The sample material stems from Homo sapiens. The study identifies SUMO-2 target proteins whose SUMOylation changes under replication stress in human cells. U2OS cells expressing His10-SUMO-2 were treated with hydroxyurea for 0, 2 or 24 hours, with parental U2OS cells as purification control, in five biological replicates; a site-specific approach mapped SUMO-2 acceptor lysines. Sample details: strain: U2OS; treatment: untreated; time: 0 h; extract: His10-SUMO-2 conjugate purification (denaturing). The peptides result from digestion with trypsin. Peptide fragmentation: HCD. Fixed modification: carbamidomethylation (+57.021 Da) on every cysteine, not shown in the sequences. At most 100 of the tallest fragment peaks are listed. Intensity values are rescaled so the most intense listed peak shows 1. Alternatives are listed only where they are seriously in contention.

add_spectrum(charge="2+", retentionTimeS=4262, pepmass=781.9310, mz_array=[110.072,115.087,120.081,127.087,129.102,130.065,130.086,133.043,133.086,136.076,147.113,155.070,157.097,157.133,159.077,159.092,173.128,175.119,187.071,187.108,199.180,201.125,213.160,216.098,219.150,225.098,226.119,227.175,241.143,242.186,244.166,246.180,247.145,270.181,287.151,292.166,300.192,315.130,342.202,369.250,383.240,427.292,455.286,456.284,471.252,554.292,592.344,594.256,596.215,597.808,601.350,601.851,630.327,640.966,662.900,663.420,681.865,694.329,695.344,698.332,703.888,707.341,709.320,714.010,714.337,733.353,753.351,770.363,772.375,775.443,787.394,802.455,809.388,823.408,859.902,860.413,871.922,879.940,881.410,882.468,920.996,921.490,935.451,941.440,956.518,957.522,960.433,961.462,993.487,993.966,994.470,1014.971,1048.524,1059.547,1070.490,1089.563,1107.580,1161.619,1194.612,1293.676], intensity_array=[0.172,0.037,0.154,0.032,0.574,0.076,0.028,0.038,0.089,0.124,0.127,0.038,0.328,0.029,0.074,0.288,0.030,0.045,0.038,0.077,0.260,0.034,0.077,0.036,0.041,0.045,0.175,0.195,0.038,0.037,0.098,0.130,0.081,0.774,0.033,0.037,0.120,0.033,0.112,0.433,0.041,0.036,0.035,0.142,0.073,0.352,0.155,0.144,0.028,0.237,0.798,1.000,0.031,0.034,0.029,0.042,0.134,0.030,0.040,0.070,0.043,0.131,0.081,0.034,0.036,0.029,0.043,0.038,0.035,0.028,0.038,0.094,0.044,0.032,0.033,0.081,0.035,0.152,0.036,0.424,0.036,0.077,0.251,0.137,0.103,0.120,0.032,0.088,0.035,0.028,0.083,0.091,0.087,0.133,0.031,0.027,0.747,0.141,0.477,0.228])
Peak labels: y1 +K at 147.113, y2 +V at 246.180, y3 +H at 383.240, y8 at 882.468, y10 +PQ at 1107.580, y10^2+ at 554.292, y11 +S at 1194.612, y11^2+ at 597.808, y12 +V at 1293.676, y13^2+ +I at 703.888, b1 +(carb)-I at 157.097, b2 +I at 270.181, b3 +V at 369.250, b4 +S at 456.284, y1-NH3 at 130.086, y10-H2O at 1089.563, a1 at 129.102, a2 at 242.186, int. LS-CO at 173.128, int. VS at 187.108, int. LS at 201.125, int. IV at 213.160, int. PQ at 226.119, int. IVS at 300.192, imm(H) at 110.072
Matches:
#1 (carb)-IIVSPQPLSSDHVK (99%)
Mods: carbamylation on the N-terminus
Formula: C69H115N19O22
Monoisotopic mass: 1561.8464 Da
Cleavages seen: 8 of 13
Protein: Serine/threonine-protein kinase NLK (NLK, Q9UBE8)
Protein positions: 229-242
Precursor neutral mass: 1561.847 Da